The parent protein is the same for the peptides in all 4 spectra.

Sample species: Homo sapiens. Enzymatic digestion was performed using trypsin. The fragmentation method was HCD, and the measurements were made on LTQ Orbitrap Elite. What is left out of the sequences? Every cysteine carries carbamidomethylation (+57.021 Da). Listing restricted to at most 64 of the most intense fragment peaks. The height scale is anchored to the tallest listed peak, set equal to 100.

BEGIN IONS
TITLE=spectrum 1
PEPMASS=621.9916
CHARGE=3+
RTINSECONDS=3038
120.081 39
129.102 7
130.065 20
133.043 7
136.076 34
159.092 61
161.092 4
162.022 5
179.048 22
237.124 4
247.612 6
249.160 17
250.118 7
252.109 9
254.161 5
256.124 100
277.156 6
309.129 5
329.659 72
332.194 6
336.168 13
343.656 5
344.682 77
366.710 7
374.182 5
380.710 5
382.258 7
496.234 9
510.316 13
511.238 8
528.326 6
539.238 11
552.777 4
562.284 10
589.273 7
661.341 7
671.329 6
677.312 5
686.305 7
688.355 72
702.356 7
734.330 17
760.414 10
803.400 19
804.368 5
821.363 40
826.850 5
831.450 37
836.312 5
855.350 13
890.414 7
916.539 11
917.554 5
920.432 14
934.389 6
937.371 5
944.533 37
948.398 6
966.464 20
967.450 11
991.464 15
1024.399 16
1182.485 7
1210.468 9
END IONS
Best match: NYLRNVALVSGDTENAK, 99%
Explained peaks: 129.10 is y1-18; 136.08 is imm Y; 250.12 is a2; 332.19 is y3; 380.71 is b6^2+; 552.78 is y11^2+; 562.28 is y5; 661.34 is b5; 677.31 is y6; 734.33 is y7; 760.41 is b6; 821.36 is y8; 831.45 is b7; 916.54 is a8; 920.43 is y9; 944.53 is b8

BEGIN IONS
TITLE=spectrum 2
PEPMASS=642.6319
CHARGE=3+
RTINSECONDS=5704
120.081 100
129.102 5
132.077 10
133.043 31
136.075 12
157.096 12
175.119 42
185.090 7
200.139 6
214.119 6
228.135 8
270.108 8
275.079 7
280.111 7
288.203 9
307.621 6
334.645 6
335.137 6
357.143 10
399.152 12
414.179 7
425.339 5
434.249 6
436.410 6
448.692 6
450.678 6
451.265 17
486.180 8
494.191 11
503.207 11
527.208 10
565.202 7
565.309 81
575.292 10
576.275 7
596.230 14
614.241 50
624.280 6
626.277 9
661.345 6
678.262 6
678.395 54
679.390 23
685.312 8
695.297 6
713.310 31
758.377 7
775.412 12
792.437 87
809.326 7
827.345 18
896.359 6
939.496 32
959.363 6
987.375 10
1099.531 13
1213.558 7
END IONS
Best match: SPGDEQVNCFNINYLR, 98%
Explained peaks: 120.08 is imm F; 133.04 is imm C(cam); 136.08 is imm Y; 157.10 is a2; 175.12 is y1; 185.09 is b2; 200.14 is int QV-28; 214.12 is a3; 228.14 is int QV; 270.11 is int PGD; 275.08 is int NC; 288.20 is y2; 357.14 is b4; 399.15 is int PGDE; 451.27 is y3; 486.18 is b5; 527.21 is int PGDEQ; 565.31 is y4; 596.23 is b6-18; 614.24 is b6; 626.28 is int PGDEQV; 678.40 is y5; 685.31 is a7; 695.30 is b7-18; 713.31 is b7; 775.41 is y6-17; 792.44 is y6; 827.35 is b8; 939.50 is y7; 987.38 is b9; 1099.53 is y8; 1213.56 is y9

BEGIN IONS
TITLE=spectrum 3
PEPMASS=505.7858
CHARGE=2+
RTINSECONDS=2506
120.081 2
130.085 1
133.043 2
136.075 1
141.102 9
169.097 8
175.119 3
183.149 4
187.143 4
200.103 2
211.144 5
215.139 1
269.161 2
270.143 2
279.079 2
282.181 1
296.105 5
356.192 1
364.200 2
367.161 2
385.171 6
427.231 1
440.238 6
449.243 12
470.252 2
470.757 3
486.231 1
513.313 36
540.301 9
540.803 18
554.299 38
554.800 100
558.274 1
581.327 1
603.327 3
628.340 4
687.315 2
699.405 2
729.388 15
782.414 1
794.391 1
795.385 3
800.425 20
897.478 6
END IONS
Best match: LPATDPLQR, 99%
Explained peaks: 175.12 is y1; 183.15 is a2; 211.14 is b2; 270.14 is int PAT; 282.18 is b3; 356.19 is y6-18^2+; 385.17 is int PATD; 440.24 is y8-18^2+; 449.24 is y8^2+; 513.31 is y4; 628.34 is y5; 729.39 is y6; 782.41 is y7-18; 800.43 is y7; 897.48 is y8

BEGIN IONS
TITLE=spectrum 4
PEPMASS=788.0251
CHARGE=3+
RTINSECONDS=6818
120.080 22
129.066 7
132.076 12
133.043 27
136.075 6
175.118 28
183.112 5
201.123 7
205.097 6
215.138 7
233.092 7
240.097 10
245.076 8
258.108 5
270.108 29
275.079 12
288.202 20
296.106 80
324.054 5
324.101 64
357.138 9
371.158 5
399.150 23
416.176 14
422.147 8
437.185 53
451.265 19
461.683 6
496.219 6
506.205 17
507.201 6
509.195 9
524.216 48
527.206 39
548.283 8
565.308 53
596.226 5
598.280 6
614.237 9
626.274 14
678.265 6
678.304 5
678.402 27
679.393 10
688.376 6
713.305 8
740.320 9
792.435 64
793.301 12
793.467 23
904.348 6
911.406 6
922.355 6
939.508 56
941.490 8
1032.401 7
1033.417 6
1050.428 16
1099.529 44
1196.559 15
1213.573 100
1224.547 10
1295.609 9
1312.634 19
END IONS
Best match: CYLSPGDEQVNCFNINYLR, 99%
Explained peaks: 120.08 is imm F; 133.04 is a1; 136.08 is imm Y; 175.12 is y1; 183.11 is int LS-18; 201.12 is int LS; 240.10 is int EQ-18; 245.08 is int DE; 258.11 is int EQ; 270.11 is int PGD; 275.08 is int NC; 288.20 is y2; 296.11 is a2; 324.10 is b2; 357.14 is int SPGD; 399.15 is int PGDE; 422.15 is int NCF; 437.19 is b3; 451.27 is y3; 496.22 is a4; 506.21 is b4-18; 524.22 is b4; 527.21 is int PGDEQ; 548.28 is y4-17; 565.31 is y4; 626.27 is int PGDEQV; 792.44 is y6; 904.35 is b8-18; 911.41 is y15-17^2+; 922.36 is b8; 939.51 is y7; 1032.40 is b9-18; 1050.43 is b9; 1099.53 is y8; 1196.56 is y9-17; 1213.57 is y9; 1295.61 is y10-17; 1312.63 is y10

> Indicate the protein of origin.
Extracellular matrix protein 1 (ECM1, Q16610).

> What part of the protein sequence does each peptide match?
LPATDPLQR (325-333), CYLSPGDEQVNCFNINYLR (487-505), SPGDEQVNCFNINYLR (490-505), NYLRNVALVSGDTENAK (502-518).

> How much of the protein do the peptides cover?
41 of 540 residues (8%).